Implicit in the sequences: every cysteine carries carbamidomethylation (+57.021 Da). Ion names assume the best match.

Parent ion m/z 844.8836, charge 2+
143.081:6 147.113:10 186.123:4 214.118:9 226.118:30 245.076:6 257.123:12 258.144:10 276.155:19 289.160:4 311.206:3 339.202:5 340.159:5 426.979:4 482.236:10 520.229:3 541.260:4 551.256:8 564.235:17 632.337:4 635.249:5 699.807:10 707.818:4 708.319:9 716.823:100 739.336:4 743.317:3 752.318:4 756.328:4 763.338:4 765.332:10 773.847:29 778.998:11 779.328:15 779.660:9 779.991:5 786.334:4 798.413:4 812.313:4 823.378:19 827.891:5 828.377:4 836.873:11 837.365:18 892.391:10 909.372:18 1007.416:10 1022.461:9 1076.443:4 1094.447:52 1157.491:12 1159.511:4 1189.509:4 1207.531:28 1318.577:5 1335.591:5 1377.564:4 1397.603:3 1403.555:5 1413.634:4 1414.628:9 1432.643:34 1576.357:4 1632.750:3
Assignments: 147.113 is y1 +K; 276.155 is y2 +E; 520.229 is y4 +ED; 635.249 is y5 +D; 892.391 is y7 +EK; 1007.416 is y8 +D; 1094.447 is y9 +S; 1207.531 is y10 +I; 1335.591 is y11 +Q; 1432.643 is y12 +P; 716.823 is y12(2+); 773.847 is y13(2+) +N; 143.081 is b1 +[+43.0058]-V; 257.123 is b2 +N; 482.236 is b4 +PQ; 258.144 is y2-H2O; 1076.443 is y9-H2O; 1414.628 is y12-H2O; 707.818 is y12-H2O(2+); 765.332 is y13-NH3(2+); 226.118 is internal-PQ; 245.076 is internal-DE; 339.202 is internal-PQI; 340.159 is internal-NPQ; 541.260 is internal-PQISD
Proposed sequence: [+43.0058]-VNPQISDEKDEDEK
Estimated probability: 0.99
Molecular formula: C68H109N19O31
Precursor error: -0.6 ppm
Matched intensity: 60%
Protein match: DNA (cytosine-5)-methyltransferase 1 (DNMT1, P26358)
Location: 307-320
Organism: Homo sapiens
Measured neutral mass: 1687.753 Da
Order taken from the database: E8-K9, E11-D12

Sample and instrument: Sample source (organism): Homo sapiens. Sample details: strain: NB4; material: cells; medium: RPMI-1640; method: label-free nanoLC-MS/MS, Q Exactive, Top10 HCD. Proteins were cut into peptides with trypsin. Dissociation method: HCD.